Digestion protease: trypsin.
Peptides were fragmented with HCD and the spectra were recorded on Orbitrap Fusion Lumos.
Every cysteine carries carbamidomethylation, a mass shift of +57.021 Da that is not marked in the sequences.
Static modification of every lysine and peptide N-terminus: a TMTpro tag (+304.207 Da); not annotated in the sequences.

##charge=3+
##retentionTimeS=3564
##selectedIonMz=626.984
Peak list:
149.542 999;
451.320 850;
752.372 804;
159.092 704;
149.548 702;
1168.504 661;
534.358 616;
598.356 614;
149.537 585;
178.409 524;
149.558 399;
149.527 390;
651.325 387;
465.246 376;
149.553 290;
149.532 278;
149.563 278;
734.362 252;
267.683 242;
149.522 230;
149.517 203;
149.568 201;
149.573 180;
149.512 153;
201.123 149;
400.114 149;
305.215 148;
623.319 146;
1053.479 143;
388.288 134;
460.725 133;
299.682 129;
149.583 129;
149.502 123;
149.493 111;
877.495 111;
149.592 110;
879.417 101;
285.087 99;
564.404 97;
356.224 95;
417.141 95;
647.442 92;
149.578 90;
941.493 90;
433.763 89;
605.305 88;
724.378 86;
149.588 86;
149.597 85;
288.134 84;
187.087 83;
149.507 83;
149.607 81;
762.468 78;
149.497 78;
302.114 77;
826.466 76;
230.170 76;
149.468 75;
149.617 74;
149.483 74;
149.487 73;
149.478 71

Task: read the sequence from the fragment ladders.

The neutral mass calculated from the precursor m/z 626.984 and charge 3+ is 1877.930 Da.

y series read C-terminus first; origin at water plus a proton (19.018):
y1 451.320: +432.302 = K(+304.21)
y2 598.356: +147.036 = M(+15.99)
y4 826.466: +228.110 = a gap that may be D + L/I, or E + V, or M + P (this step gives no order)
y5 941.493: +115.027 = D
Spacing between the final y ion and MH+: 937.44 = an open gap

b ions: N-terminus first, starting mass one proton (1.007):
b1 465.246: +464.239 = C(+57.02) with the terminal +304.21
b2 651.325: +186.079 = W
b3 752.372: +101.047 = T
b5 1053.479: +301.107 = a gap that may be D + W (this step gives no order)
b6 1168.504: +115.025 = D
Going from the last b ion to the whole peptide (MH+ minus water): 692.42 = an open gap

Between the cleavages of b 752.372 and y 941.493, by the precursor mass: 186.08 = W
Between the cleavages of b 1168.504 and y 598.356, by the precursor mass: 113.08 = L/I

The peptide matched here is CWTWDDIM[Oxidation]K; its mass is calculated as 1877.930 Da. These steps cannot tell L from I.

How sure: 99%
Peak assignments: [(159.092, "W immonium"), (267.683, "y2-CH4SO++"), (299.682, "y2++"), (305.215, "cleaved tag"), (356.224, "y3++"), (417.141, "int WDD"), (451.320, "y1"), (465.246, "b1"), (534.358, "y2-CH4SO"), (598.356, "y2"), (647.442, "y3-CH4SO"), (651.325, "b2"), (724.378, "a3"), (734.362, "b3-H2O"), (752.372, "b3"), (762.468, "y4-CH4SO"), (826.466, "y4"), (877.495, "y5-CH4SO"), (941.493, "y5"), (1053.479, "b5"), (1168.504, "b6")]